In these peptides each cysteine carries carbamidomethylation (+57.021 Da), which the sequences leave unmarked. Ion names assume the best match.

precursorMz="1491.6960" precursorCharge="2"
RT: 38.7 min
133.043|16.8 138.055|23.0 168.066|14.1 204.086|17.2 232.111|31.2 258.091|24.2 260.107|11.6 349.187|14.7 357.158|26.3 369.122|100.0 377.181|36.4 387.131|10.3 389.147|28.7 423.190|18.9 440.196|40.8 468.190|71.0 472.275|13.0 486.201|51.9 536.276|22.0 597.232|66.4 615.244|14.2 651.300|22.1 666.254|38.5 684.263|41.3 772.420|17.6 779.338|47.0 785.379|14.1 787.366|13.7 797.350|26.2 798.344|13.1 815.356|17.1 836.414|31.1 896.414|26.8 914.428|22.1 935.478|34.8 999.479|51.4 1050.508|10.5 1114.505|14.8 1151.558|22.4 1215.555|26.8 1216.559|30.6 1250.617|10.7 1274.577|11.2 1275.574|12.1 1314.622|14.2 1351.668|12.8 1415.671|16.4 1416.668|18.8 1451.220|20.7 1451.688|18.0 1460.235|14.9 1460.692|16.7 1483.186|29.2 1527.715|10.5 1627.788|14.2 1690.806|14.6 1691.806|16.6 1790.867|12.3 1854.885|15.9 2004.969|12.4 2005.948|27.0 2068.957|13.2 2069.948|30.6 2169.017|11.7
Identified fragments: 423.190 [y3 +M(+15.99)EK], 536.276 [y4 +L], 651.300 [y5 +D], 836.414 [y7 +GK], 999.479 [y8 +Y], 1114.505 [y9 +D], 1215.555 [y10 +T], 1314.622 [y11 +V], 1415.671 [y12 +T], 1690.806 [y14 +FQ], 2068.957 [y17 +SQY], 387.131 [b3 +EPC], 486.201 [b4 +V], 615.244 [b5 +E], 815.356 [b7 +SL], 914.428 [b8 +V], 472.275 [y4-CH4SO], 772.420 [y7-CH4SO], 935.478 [y8-CH4SO], 1050.508 [y9-CH4SO], 1151.558 [y10-CH4SO], 1250.617 [y11-CH4SO], 1351.668 [y12-CH4SO], 369.122 [b3-H2O], 468.190 [b4-H2O], 597.232 [b5-H2O], 684.263 [b6-H2O], 797.350 [b7-H2O], 896.414 [b8-H2O], 1274.577 [b11-H2O], 787.366 [a7], 1483.186 [precursor-NH3 2+], 232.111 [int(CV-CO)], 258.091 [int(PC)], 260.107 [int(CV)], 349.187 [int(YGK)], 357.158 [int(PCV)], 377.181 [int(FQT)], 389.147 [int(CVE)], 133.043 [imm. C(cam)], 1216.559 [y10 iso1], 1275.574 [b11-H2O iso1], 1416.668 [y12 iso1], 1691.806 [y14 iso1], 2069.948 [y17 iso1]
Peptide call: EPCVESLVSQYFQTVTDYGKDLM(+15.99)EK
Probability correct: 0.99
Modifications: oxidation on M23
Elemental formula: C130H200N30O46S2
Error: +3.4 ppm
Explained intensity: 75%
Protein: Apolipoprotein A-II (APOA2, P02652)
Position in protein: 27-51
Observed mass: 2981.377 Da
Residues the ladder does not order: E1-C3, S6-L7, S9-Y11, F12-Q13, G19-K20, M23-K25

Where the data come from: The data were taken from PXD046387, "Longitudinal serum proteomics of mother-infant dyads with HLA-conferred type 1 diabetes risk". The sample comes from Homo sapiens. Conditions of this sample: material: serum; clinical group: HLA-conferred type 1 diabetes risk; time: time of delivery. The peptides result from digestion with trypsin. Mass spectrometer Q Exactive HF, fragmentation HCD.